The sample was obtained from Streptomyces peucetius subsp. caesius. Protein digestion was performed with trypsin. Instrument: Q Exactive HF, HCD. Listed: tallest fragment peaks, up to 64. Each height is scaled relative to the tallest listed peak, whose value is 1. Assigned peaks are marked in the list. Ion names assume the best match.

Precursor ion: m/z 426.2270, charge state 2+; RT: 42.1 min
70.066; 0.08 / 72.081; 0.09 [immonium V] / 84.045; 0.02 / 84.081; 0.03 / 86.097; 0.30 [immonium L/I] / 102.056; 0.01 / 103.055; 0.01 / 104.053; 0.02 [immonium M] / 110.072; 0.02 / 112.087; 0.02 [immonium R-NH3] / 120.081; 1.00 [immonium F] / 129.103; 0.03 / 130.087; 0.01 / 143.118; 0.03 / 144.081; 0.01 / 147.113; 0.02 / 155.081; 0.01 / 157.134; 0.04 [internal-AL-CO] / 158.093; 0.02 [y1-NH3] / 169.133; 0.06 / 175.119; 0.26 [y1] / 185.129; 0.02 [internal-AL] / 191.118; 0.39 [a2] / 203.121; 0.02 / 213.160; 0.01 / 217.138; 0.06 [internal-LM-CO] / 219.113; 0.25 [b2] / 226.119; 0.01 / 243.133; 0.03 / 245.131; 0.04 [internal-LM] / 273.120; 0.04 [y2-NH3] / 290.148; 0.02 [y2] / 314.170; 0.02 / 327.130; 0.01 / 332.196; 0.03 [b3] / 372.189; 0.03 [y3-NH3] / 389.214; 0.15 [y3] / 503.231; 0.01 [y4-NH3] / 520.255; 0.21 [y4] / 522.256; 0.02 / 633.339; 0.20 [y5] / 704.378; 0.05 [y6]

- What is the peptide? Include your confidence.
  FALMVDR, very high, 99%

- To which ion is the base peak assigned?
  The m/z 120.081 peak is immonium F, meaning the immonium ion of phenylalanine.

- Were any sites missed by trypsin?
  No, none.

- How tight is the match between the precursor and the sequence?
  The m/z calculates to 426.2258, so the error is +2.7 ppm.